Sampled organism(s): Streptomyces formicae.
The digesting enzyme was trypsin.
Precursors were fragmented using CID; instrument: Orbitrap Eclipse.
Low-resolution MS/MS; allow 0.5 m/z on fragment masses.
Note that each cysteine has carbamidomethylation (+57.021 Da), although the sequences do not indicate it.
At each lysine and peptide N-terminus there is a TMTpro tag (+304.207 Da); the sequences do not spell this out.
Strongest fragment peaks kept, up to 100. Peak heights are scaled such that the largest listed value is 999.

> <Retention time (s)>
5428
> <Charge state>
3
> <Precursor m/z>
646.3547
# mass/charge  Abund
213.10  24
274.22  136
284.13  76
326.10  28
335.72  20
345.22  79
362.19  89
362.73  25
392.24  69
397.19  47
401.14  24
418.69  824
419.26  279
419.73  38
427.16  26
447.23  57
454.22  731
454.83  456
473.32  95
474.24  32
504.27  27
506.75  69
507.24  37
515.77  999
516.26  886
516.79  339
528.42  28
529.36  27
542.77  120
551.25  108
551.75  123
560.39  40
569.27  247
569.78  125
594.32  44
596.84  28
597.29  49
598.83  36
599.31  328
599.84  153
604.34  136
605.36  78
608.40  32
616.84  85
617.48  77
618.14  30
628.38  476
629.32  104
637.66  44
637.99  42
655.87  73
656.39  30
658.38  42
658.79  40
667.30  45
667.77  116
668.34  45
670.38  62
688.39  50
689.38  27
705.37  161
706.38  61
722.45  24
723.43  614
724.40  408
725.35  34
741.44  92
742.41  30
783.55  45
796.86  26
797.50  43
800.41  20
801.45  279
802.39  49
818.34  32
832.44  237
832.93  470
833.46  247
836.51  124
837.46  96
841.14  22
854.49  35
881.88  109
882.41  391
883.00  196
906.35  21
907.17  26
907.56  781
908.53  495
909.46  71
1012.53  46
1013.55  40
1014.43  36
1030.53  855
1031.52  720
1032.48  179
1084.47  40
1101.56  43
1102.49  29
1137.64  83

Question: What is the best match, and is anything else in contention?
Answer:
  AAFELAPDLTMQAVR (prob. 99%)

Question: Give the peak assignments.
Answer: 274.22 (y2), 345.22 (y3), 419.26 (a2), 447.23 (b2), 473.32 (y4), 474.24 (y4 isotope), 515.77 (y9²⁺), 551.25 (y10²⁺ or b8-H2O²⁺), 594.32 (b3), 604.34 (y5), 616.84 (b9²⁺), 667.77 (b10²⁺), 705.37 (y6), 706.38 (y6 isotope), 723.43 (b4), 801.45 (y7-NH3), 802.39 (y7-NH3 isotope), 832.93 (b13²⁺), 836.51 (b5), 882.41 (b14²⁺), 907.56 (b6), 908.53 (b6 isotope), 1030.53 (y9)

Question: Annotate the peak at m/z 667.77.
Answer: The ion b10²⁺ gives the peak at m/z 667.77; it corresponds to the first 10 residues (AAFELAPDLT), charge 2+.